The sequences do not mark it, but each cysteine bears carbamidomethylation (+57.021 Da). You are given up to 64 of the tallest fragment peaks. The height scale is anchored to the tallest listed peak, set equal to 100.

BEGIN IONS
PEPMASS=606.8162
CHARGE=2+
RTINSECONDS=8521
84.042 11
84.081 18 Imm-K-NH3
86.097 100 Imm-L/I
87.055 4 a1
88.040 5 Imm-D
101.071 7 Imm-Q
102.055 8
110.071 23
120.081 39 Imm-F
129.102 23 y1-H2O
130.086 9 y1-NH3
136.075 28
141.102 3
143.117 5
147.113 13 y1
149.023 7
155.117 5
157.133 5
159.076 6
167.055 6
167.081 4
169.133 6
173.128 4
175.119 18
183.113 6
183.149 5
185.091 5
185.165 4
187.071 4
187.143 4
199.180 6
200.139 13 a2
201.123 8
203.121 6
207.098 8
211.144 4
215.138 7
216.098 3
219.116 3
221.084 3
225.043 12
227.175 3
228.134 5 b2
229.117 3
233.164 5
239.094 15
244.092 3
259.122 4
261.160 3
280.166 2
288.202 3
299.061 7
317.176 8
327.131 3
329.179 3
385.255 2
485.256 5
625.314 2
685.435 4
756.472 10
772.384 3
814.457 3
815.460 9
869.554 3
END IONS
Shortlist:
#1 NLSQLFDFTK (60%)
#2 none of these (40%)

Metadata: The specimen is from Schistosoma mansoni. Sample details: material: male head; time: adult, 45 days after mouse infection; sex: male. Peptides were produced with trypsin as the protease.